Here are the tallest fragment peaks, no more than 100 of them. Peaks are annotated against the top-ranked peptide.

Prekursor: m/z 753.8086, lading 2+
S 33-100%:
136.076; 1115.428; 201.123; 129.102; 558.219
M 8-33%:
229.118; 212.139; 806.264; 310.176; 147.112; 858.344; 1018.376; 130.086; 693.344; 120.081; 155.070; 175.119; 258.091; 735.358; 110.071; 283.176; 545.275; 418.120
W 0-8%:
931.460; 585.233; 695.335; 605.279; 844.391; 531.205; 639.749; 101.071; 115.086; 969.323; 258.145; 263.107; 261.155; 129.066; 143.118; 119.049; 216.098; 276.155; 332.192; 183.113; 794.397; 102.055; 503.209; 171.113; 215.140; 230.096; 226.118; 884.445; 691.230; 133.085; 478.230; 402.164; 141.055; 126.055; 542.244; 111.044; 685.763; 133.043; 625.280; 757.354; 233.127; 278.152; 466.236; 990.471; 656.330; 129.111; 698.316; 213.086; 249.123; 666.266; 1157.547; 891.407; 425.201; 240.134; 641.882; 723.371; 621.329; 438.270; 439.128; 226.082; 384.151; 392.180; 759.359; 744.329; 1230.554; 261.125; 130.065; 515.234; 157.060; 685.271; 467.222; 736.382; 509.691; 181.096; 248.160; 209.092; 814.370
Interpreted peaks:
147.112  y1 +K
310.176  y2 +Y
425.201  y3 +D
585.233  y4 +C(cam)
698.316  y5 +L
858.344  y6 +C(cam)
1018.376  y7 +C(cam)
509.691  y7(2+)
1115.428  y8 +P
558.219  y8(2+)
639.749  y9(2+) +Y
229.118  b2 +DL
392.180  b3 +Y
129.102  y1-18
130.086  y1-17
201.123  a2
230.096  internal PC(cam)-28
258.091  internal PC(cam)
418.120  internal PC(cam)C(cam)
439.128  internal C(cam)DY
531.205  internal PC(cam)C(cam)L
691.230  internal PC(cam)C(cam)LC(cam)
806.264  internal PC(cam)C(cam)LC(cam)D
133.043  immonium C(cam)
136.076  immonium Y
Interpretation: DLYPC(cam)C(cam)LC(cam)DYK (99%)
Chemical formula: C64H95N15O21S3
Cleavages seen: 9 of 10
From protein: Outer dense fiber protein 1 (ODF1, Q14990)
Position in protein: 69-79
Organism: Homo sapiens
Precursor neutral mass: 1505.603 Da
Order taken from the database: D1-L2

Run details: Organism of origin: Homo sapiens. Sample conditions: material: ejaculated spermatozoa. Tandem mass spectra were obtained by HCD.